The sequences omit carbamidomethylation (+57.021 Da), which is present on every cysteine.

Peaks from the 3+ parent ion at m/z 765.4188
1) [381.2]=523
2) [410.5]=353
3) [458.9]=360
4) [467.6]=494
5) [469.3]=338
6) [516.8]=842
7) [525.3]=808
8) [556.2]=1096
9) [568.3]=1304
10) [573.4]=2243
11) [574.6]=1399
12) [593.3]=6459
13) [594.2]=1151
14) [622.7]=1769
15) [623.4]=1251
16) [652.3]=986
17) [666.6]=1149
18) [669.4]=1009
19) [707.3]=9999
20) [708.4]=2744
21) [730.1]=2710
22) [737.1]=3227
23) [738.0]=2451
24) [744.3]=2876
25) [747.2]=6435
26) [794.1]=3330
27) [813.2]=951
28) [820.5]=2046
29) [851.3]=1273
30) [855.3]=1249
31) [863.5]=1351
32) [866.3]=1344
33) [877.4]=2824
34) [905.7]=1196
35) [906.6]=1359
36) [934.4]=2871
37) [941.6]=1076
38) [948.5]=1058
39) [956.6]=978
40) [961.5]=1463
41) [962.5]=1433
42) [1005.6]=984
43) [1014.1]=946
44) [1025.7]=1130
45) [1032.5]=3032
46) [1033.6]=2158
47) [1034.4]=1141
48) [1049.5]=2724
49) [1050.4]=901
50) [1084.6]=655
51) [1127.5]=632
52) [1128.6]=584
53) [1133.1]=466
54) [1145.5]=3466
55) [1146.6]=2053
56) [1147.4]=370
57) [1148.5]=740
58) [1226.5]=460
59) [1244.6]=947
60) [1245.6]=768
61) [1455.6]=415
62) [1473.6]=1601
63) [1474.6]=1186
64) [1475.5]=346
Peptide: none found
Measured neutral mass: 2293.235 Da

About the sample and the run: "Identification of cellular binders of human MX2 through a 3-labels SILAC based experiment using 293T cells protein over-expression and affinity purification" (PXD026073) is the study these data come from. Species of origin: Homo sapiens. Sample conditions: strain: 293T; material: cell lysate; extract: streptavidin affinity purification. Proteins were subjected to digestion with trypsin. Run on LTQ Orbitrap Velos. Fragment tolerance: 0.5 m/z.